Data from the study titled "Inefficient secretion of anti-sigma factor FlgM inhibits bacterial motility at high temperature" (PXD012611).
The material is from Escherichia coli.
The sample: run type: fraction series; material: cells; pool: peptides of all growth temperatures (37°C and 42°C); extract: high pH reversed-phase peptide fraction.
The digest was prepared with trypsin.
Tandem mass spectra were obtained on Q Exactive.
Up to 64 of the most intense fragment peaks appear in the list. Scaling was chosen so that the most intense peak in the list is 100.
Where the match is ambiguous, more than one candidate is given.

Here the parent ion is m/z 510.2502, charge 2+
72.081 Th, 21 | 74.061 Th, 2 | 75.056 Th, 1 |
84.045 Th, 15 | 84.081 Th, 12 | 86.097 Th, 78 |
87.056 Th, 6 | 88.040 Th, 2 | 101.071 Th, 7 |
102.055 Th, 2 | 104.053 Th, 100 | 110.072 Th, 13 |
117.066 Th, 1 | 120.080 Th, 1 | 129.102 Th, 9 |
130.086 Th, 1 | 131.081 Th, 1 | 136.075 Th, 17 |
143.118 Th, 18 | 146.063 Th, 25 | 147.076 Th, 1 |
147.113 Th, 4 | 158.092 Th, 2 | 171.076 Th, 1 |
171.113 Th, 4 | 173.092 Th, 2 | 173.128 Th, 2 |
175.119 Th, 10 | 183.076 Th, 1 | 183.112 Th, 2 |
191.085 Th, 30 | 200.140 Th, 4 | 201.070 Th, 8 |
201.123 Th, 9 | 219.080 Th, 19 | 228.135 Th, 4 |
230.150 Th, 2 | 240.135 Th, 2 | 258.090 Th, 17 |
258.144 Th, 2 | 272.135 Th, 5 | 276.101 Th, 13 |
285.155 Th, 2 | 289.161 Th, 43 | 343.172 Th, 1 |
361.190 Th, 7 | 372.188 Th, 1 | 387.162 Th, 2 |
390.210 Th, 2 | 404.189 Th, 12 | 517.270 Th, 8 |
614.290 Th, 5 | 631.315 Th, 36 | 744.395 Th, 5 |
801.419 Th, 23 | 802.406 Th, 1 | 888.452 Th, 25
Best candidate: MSGINIDNR, probability 99%
Theoretical neutral mass: 1018.4866 Da | Intensity explained: 75% | Cleavages seen: 8 of 8 | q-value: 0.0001 | From protein: Potassium-transporting ATPase ATP-binding subunit (kdpB, Q8X9F9) | Position in protein: 383-391 | Order taken from the database: none
Peak identities: immonium M at 104.053, immonium L/I at 86.097, y2 at 289.161, y5 at 631.315, a2 at 191.085, y8 at 888.452, y7 at 801.419, b2 at 219.080, int. GI-28 at 143.118, b3-18 at 258.090, b3 at 276.101, y3 at 404.189, y1 at 175.119, y4 at 517.270, b2-18 at 201.070, immonium N at 87.056, y2-17 at 272.135, y6 at 744.395, y5-17 at 614.290, int. GI at 171.113, int. IN at 228.135, int. IN-28 at 200.140, y1-17 at 158.092, y3-17 at 387.162, int. GIN at 285.155, int. SGI-18 at 240.135, immonium D at 88.040, int. SGI at 258.144, int. SGIN at 372.188